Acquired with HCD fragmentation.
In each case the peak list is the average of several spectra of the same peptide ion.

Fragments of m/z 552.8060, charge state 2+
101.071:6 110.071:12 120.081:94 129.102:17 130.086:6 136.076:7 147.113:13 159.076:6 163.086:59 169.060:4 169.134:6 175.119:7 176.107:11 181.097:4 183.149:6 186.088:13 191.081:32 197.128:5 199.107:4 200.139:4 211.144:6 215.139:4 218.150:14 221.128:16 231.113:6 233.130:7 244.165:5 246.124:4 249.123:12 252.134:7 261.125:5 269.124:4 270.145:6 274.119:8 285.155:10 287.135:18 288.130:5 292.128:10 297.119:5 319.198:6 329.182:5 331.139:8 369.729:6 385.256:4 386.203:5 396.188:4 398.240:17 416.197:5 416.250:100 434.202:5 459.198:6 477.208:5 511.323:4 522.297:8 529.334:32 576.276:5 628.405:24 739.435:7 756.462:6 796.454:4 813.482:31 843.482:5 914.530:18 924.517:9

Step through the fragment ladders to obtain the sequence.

Neutral mass 1103.597 Da (precursor m/z 552.8060, 2+).

Reading the y ions from the C-terminus, with water plus a proton (19.018) as the start:
y1 147.113: +128.095 = K
y2 218.150: +71.037 = A
y3 319.198: +101.048 = T
y4 416.250: +97.052 = P
y5 529.334: +113.084 = L/I
y6 628.405: +99.071 = V
y7 756.462: +128.057 = Q
y8 813.482: +57.020 = G
y9 914.530: +101.048 = T
Remainder from the last y ion to MH+: 190.07 = F with the terminal +43.01

b ladder as read from the N-terminus, with a proton (1.007) as the base:
b1 191.081: +190.074 = F with the terminal +43.01
b2 292.128: +101.047 = T
b4 477.208: +185.080 = a gap that could be A + N, or G + Q
b5 576.276: +99.068 = V

With a calculated mass of 1103.598 Da, [Carbamyl]-FTGQVLPTAK is the matched peptide. The ladders do not distinguish L from I.

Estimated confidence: secure
What each peak is:
147.113  y1
218.150  y2
319.198  y3
416.250  y4
529.334  y5
628.405  y6
756.462  y7
813.482  y8
914.530  y9
191.081  b1
292.128  b2
477.208  b4
576.276  b5
129.102  y1-H2O
130.086  y1-NH3
200.139  y2-H2O
398.240  y4-H2O
511.323  y5-H2O
739.435  y7-NH3
369.729  y7-H2O^2
796.454  y8-NH3
274.119  b2-H2O
331.139  b3-H2O
459.198  b4-H2O
163.086  a1
159.076  int(TG)
181.097  int(PT-H2O)
183.149  int(LP-CO)
186.088  int(GQ)
199.107  int(PT)
211.144  int(LP)
252.134  int(PTA-H2O)
269.124  int(TGQ-H2O)
270.145  int(PTA)
285.155  int(GQV)
287.135  int(TGQ)
386.203  int(TGQV)
101.071  imm. Q
120.081  imm. F